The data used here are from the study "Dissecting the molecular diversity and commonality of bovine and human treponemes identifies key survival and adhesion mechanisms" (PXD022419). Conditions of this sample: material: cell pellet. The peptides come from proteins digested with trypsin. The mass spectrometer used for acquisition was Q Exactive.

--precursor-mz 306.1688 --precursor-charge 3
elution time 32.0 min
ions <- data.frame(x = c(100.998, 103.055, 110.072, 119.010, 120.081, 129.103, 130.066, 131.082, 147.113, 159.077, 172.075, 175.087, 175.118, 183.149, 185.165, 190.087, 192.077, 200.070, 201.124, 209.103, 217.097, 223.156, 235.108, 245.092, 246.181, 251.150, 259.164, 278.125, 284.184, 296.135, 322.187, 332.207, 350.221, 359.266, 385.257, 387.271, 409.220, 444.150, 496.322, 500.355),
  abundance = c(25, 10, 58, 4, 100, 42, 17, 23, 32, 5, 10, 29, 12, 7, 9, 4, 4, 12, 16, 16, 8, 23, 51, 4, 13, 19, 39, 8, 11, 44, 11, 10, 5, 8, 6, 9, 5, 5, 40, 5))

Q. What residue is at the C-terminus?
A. Lysine [K].

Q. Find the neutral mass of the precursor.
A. The calculation (m/z − 1.00728) × 3 returns 915.485 Da.

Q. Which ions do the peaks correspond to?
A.
ion	m/z
y1 +K	147.113
y2 +V	246.181
y3 +I	359.266
y4 +H	496.322
y5++ +A	284.184
y1-H2O	129.103
b2-H2O	245.092
a2	235.108
int(SA-CO)	131.082
int(SA)	159.077
int(AH)	209.103
int(HI-CO)	223.156
int(HI)	251.150
int(SAH-H2O)	278.125
int(SAH)	296.135
int(AHI)	322.187
int(HIV)	350.221
int(SAHI)	409.220
imm(H)	110.072
imm(F)	120.081

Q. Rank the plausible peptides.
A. DFSAHIVK
Posterior probability: 0.99
Lower-ranked matches: -